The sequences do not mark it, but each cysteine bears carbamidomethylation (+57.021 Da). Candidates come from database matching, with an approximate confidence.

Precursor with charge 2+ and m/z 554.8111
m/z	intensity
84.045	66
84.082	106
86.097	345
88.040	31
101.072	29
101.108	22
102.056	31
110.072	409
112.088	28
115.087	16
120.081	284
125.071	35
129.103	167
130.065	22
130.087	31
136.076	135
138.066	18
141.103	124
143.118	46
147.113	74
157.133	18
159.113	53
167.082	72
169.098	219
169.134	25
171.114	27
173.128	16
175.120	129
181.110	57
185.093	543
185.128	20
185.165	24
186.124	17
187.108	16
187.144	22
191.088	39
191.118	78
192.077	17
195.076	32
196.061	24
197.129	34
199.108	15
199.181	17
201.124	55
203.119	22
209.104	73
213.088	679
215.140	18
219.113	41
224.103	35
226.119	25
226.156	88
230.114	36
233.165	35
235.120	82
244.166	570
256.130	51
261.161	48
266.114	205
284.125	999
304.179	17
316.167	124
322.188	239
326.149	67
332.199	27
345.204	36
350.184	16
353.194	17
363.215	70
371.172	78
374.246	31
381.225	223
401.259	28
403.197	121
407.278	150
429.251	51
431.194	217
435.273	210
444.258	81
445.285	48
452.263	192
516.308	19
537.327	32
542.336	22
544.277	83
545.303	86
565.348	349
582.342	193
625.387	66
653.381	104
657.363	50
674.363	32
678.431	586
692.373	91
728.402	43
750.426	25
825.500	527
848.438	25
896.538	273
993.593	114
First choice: DPAFLLAHPK (99%)
Modified residues: none | Calculated mass: 1107.6077 Da | Share of listed intensity explained: 79% | Cleavages seen: 9 of 9 | Source protein: Major membrane protein I (mmpI2, A0ABY3YUV1) | Location: 341-350 | Protein's organism: Streptomyces rimosus | Neutral mass: 1107.608 Da | Residues the ladder does not order: none
Ions assigned: 84.08 (imm K-NH3) | 86.10 (imm L/I) | 88.04 (a1) | 101.11 (imm K) | 110.07 (imm H) | 120.08 (imm F) | 129.10 (y1-H2O) | 130.09 (y1-NH3) | 141.10 (int PA-CO) | 147.11 (y1) | 157.13 (int LA-CO) | 169.10 (int PA) | 181.11 (int AH-CO) | 185.09 (a2) | 185.13 (int LA) | 191.12 (int AF-CO) | 195.08 (b2-H2O) | 209.10 (int AH) | 213.09 (b2) | 219.11 (int AF) | 226.16 (y2-H2O) | 233.17 (int FL-CO) | 235.12 (int HP) | 244.17 (y2) | 256.13 (a3) | 261.16 (int FL) | 266.11 (b3-H2O) | 284.13 (b3) | 316.17 (int PAF) | 322.19 (int LAH) | 332.20 (int AFL) | 363.22 (y3-H2O) | 374.25 (int FLL) | 381.23 (y3) | 403.20 (a4) | 429.25 (int PAFL) | 431.19 (b4) | 435.27 (int LLAH) | 445.29 (int AFLL) | 452.26 (y4) | 542.34 (int PAFLL) | 544.28 (b5) | 565.35 (y5) | 657.36 (b6) | 678.43 (y6) | 728.40 (b7) | 825.50 (y7) | 896.54 (y8) | 993.59 (y9)

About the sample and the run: The sample was prepared from Streptomyces rimosus subsp. rimosus. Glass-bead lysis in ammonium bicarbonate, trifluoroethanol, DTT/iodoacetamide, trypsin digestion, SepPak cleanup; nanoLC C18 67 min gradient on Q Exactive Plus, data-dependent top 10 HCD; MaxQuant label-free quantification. Conditions of this sample: material: cells. Protease for the digest: trypsin. Fragment peaks have been charge-reduced to 1+ wherever their charge could be determined.